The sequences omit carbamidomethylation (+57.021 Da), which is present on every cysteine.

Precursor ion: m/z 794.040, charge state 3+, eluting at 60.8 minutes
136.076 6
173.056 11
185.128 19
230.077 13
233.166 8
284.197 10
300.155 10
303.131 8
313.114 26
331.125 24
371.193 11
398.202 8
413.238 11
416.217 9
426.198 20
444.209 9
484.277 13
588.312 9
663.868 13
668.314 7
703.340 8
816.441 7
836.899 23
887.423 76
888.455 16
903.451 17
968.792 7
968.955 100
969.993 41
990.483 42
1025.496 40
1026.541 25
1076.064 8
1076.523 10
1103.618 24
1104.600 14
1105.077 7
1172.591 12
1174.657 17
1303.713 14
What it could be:
#1 N(deam)GGTLYTCALRPMYIYGEGSR: 90%
Matched intensity: 51%
Bond coverage: 6 of 20
Taxon: Homo sapiens
Measured neutral mass: 2379.098 Da
Matched peaks:
- y16++, 968.955
- y15++, 887.423
- y17++, 1025.496
- b4-H2O, 313.114
- b4, 331.125
- y14++, 836.899
- b5-H2O, 426.198
- internal-AL, 185.128
- b3, 230.077
- b2, 173.056
- b5, 444.209
- a4, 303.131
- internal-PMYIY, 668.314
- imm Y, 136.076

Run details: In terms of species, the sample is from Homo sapiens. Digestion of the proteins employed trypsin. Fragmentation type: HCD.